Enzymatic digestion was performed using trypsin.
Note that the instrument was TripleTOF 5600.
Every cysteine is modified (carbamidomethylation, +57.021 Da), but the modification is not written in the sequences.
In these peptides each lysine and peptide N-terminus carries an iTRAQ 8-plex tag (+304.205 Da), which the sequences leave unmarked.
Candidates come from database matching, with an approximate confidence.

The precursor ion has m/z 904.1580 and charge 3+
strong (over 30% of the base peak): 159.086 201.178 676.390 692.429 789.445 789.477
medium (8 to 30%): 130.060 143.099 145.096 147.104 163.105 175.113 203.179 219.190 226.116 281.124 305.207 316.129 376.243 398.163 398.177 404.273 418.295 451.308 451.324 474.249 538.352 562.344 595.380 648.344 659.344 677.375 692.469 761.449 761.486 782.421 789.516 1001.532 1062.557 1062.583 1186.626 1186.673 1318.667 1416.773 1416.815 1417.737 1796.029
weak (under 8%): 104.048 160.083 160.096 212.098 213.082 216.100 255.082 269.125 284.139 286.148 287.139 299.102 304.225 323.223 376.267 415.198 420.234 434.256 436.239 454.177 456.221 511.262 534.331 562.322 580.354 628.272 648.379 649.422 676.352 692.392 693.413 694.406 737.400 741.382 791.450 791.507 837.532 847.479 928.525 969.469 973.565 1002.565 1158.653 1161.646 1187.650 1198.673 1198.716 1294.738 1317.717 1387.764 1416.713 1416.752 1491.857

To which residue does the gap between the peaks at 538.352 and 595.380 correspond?
They sit 57.028 apart, and that matches glycine (G) (residue mass 57.021).

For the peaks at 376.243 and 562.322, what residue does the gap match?
Gap of 186.079 observed, consistent with residue mass 186.079 for tryptophan (W).

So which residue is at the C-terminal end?
Lysine, written K.

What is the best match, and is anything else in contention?
AWNLPDGQMVWESSLPGSK, confident, 99%

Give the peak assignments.
y_4 = 692.429; b_4 = 789.445; b_1 = 376.243; y_1 = 451.324; b_8 = 1186.626; y_2 = 538.352; b_3-NH3 = 659.344; b_6 = 1001.532; y_3 = 595.380; b_2 = 562.322; b_10 = 1416.713; a_2 = 534.331; a_3 = 648.379; int. VWE = 415.198; int. PDGQMV = 628.272

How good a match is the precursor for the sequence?
The expected m/z is 904.1421, making the error +17.5 ppm.

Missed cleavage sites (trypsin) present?
No.

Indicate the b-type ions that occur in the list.
b1, b2, b4, b6, b8 and b10.